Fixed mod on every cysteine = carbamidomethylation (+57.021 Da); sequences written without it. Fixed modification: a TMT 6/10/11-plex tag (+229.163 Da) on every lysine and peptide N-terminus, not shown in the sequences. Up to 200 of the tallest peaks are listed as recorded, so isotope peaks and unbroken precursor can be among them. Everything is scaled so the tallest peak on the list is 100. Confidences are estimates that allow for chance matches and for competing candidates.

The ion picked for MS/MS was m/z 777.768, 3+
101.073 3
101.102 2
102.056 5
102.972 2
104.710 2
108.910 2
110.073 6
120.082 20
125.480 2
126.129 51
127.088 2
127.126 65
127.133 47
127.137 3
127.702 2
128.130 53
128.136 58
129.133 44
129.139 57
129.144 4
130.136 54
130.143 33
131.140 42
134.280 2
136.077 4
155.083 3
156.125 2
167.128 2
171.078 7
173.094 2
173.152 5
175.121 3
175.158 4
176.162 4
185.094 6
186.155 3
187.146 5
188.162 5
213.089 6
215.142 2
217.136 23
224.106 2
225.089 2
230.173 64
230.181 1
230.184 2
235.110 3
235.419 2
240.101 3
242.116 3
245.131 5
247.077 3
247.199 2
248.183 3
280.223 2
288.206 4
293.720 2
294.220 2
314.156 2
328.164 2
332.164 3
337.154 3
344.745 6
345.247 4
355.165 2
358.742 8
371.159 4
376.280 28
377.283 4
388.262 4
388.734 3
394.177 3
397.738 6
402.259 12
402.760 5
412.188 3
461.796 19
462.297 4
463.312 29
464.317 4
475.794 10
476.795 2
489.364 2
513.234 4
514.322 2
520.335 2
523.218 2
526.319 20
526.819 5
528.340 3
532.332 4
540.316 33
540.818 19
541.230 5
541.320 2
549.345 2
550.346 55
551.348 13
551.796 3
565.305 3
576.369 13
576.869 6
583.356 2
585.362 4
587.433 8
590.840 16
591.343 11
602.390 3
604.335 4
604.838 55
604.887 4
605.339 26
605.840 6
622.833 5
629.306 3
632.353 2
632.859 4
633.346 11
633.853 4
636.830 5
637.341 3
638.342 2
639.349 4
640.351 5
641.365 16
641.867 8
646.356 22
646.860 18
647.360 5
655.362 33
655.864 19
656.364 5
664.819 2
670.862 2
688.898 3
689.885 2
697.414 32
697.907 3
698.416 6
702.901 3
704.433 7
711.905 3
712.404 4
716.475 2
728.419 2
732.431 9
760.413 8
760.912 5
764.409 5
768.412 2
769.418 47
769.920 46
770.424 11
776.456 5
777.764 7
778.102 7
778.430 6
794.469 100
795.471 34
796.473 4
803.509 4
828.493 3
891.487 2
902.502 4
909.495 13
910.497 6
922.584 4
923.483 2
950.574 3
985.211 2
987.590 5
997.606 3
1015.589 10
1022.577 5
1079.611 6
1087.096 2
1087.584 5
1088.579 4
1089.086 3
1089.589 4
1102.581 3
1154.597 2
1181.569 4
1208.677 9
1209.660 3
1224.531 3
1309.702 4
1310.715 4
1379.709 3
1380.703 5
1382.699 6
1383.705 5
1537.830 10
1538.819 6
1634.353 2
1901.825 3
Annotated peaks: 102.056 is imm. E, 120.082 is imm. F, 126.129 is tag reporter, 127.126 is tag reporter, 127.133 is tag reporter, 127.137 is tag reporter, 128.130 is tag reporter, 128.136 is tag reporter, 129.133 is tag reporter, 129.139 is tag reporter, 129.144 is tag reporter, 130.136 is tag reporter, 130.143 is tag reporter, 131.140 is tag reporter, 185.094 is int. DP-28, 187.146 is int. TL-28, 213.089 is int. DP, 215.142 is int. TL, 217.136 is int. PF-28, 230.173 is intact tag, 235.110 is int. SF, 245.131 is int. PF, 332.164 is int. PFS, 358.742 is b2^2+, 376.280 is y1, 377.283 is y1 isotope, 388.734 is y5-18^2+, 397.738 is y5^2+, 402.259 is b3^2+, 402.760 is b3^2+ isotope, 463.312 is y2, 464.317 is y2 isotope, 475.794 is b4^2+, 532.332 is y3-18, 540.316 is b5^2+, 540.818 is b5^2+ isotope, 541.320 is b5^2+ 2nd isotope, 550.346 is y3, 551.348 is y3 isotope, 587.433 is b1, 604.838 is b6^2+, 605.339 is b6^2+ isotope, 605.840 is b6^2+ 2nd isotope, 646.356 is b7-18^2+, 646.860 is b7-18^2+ isotope, 647.360 is b7-18^2+ 2nd isotope, 655.362 is b7^2+, 655.864 is b7^2+ isotope, 656.364 is b7^2+ 2nd isotope, 697.414 is y4, 698.416 is y4 isotope, 702.901 is b8-18^2+, 711.905 is b8^2+, 712.404 is b8^2+ isotope, 716.475 is b2, 760.413 is b9-18^2+, 760.912 is b9-18^2+ isotope, 769.418 is b9^2+, 769.920 is b9^2+ isotope, 770.424 is b9^2+ 2nd isotope, 777.764 is precursor^3+, 778.102 is precursor^3+ isotope, 778.430 is precursor^3+ 2nd isotope, 794.469 is y5, 795.471 is y5 isotope, 796.473 is y5 2nd isotope, 803.509 is b3, 891.487 is b11^2+, 909.495 is y6, 910.497 is y6 isotope, 922.584 is a4, 950.574 is b4, 1022.577 is y7, 1208.677 is b6, 1537.830 is b9
Likeliest peptide: KESFEETLDPFSSK
Probability: 99%
Other possibilities: nothing close
Mods: only the fixed ones
Chemical formula: C97[13C]12H170N19[15N]3O33
Intensity explained: 75%
Bond coverage: 13 of 13
Neutral mass: 2330.282 Da

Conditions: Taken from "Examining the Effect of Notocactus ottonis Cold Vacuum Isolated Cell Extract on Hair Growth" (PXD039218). Conditions of this sample: organism: Mus musculus; material: skin; treatment: vehicle (propylene glycol, ethanol, water); time: 1 week; fraction: 4. Protein digestion was performed with trypsin. For these measurements the instrument was Q Exactive and fragmentation was done by HCD.